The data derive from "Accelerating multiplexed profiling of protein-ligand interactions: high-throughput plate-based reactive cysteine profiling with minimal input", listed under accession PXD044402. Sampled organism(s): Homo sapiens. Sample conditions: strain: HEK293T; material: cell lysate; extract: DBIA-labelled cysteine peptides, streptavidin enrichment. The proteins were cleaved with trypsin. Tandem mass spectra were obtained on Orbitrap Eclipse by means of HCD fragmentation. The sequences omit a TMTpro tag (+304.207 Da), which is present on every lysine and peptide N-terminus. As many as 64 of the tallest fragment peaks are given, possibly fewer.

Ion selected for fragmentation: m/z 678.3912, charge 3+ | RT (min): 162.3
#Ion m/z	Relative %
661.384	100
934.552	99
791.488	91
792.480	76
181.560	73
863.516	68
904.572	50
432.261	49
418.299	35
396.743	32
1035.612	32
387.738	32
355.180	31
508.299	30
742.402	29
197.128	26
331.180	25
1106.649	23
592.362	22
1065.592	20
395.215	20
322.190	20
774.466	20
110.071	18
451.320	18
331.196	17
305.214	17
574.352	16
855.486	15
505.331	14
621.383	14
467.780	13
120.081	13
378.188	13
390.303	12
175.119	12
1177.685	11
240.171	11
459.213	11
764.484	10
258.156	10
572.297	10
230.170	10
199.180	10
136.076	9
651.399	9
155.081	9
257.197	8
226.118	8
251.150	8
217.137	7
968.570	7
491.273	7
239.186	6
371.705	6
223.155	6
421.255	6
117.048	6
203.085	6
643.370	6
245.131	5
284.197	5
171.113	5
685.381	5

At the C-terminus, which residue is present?
Arginine, R.

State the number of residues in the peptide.
The peptide is 16 residues long.

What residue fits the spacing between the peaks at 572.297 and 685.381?
Subtraction gives 113.084, which matches the residue mass of leucine or isoleucine (L/I) (113.084).

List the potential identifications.
LSSSLAAMLIGILHM(+15.99)R, 0.99

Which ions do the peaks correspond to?
  110.071 Imm-H
  171.113 internal IG
  175.119 y1
  203.085 internal AM
  217.137 internal ML-CO
  223.155 internal LH-CO
  245.131 internal ML
  251.150 internal LH
  258.156 y2-CH4SO
  284.197 internal LIG
  305.214 intact tag
  371.705 y6^2
  390.303 a1
  395.215 y3-CH4SO
  418.299 b1
  421.255 internal GILH
  459.213 y3
  505.331 b2
  508.299 y4-CH4SO
  572.297 y4
  574.352 b3-H2O
  592.362 b3
  621.383 y5-CH4SO
  661.384 b4-H2O
  685.381 y5
  742.402 y6
  764.484 a5
  774.466 b5-H2O
  791.488 y7-CH4SO
  792.480 b5
  855.486 y7
  863.516 b6
  904.572 y8-CH4SO
  934.552 b7
  968.570 y8
  1035.612 y9-CH4SO
  1065.592 b8
  1106.649 y10-CH4SO
  1177.685 y11-CH4SO

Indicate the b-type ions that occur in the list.
b1, b2, b3, b5, b6, b7 and b8.

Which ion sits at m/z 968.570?
You are looking at y8 at m/z 968.570, which corresponds to the last 8 residues (LIGILHMR), charge 1+.

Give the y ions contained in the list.
y1, y3, y4, y5, y6, y7 and y8.

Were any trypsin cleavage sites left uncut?
Missed sites: 0.